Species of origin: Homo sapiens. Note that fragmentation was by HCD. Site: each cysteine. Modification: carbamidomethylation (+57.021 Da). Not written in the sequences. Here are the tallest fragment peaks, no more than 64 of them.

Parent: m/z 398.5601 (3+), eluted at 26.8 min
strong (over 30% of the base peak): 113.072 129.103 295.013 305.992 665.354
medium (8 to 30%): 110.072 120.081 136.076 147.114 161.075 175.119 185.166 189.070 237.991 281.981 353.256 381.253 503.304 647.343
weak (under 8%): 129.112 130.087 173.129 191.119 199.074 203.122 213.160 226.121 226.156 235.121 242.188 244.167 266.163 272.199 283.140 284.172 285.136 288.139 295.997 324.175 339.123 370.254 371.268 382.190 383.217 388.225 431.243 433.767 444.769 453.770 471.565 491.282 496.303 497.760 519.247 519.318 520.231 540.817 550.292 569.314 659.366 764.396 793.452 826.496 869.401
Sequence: GMVLKPHFHK
Confidence in the match: 0.99
Also possible: nothing close
Modifications: none
Formula: C56H88N16O11S
Calculated monoisotopic mass: 1192.6539 Da
Precursor error: +3.8 ppm
Share of listed intensity explained: 36%
Bonds covered: 7 of 9
Protein: Large ribosomal subunit protein eL13 (RPL13, P26373)
Residues: 7-16
Species: Homo sapiens
Measured neutral mass: 1192.658 Da
Residues whose order the peaks leave open: G1-M2, P6-H7
Ions assigned:
* 129.103 = y1-H2O
* 665.354 = y5
* 503.304 = y8++
* 161.075 = a2
* 110.072 = imm. H
* 120.081 = imm. F
* 147.114 = y1
* 189.070 = b2
* 453.770 = y7++
* 130.087 = y1-NH3
* 383.217 = b4-H2O
* 793.452 = y6
* 284.172 = y2
* 431.243 = y3
* 519.247 = int PHFH
* 266.163 = y2-H2O
* 382.190 = int PHF
* 288.139 = b3
* 550.292 = y4-H2O